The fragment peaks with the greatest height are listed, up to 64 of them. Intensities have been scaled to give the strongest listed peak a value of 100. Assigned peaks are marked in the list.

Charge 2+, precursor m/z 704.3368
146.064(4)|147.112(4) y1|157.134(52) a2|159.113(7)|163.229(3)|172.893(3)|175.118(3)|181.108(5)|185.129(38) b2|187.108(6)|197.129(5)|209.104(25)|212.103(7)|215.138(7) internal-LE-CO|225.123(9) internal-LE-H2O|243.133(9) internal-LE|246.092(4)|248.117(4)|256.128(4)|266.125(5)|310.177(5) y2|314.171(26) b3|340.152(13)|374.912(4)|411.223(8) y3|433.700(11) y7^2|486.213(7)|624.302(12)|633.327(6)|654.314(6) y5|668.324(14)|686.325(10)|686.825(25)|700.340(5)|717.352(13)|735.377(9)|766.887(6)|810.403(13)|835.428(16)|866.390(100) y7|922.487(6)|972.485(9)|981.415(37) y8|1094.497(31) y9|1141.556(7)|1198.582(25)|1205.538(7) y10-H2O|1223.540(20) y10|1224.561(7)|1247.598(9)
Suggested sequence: ALELDPDNETYK (confident)
PTMs: none
Calculated mass: 1406.6565 Da
Intensity explained: 55%
Protein: Small glutamine-rich tetratricopeptide repeat-containing protein alpha (SGTA, O43765)
Position in protein: 185-196

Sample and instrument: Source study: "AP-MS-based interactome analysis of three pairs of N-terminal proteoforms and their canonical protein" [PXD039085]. Sample origin: Homo sapiens. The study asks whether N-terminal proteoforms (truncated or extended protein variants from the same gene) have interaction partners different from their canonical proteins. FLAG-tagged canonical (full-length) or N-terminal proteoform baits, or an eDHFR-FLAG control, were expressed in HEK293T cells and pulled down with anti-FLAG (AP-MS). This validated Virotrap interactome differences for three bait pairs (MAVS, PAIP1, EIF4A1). Experimental condition: strain: HEK293T; material: cells (anti-FLAG pull-down from lysate); treatment: bait PAIP1-FLAG canonical (full-length). The digesting enzyme was trypsin. The fragmentation method was HCD, and the measurements were made on Q Exactive HF.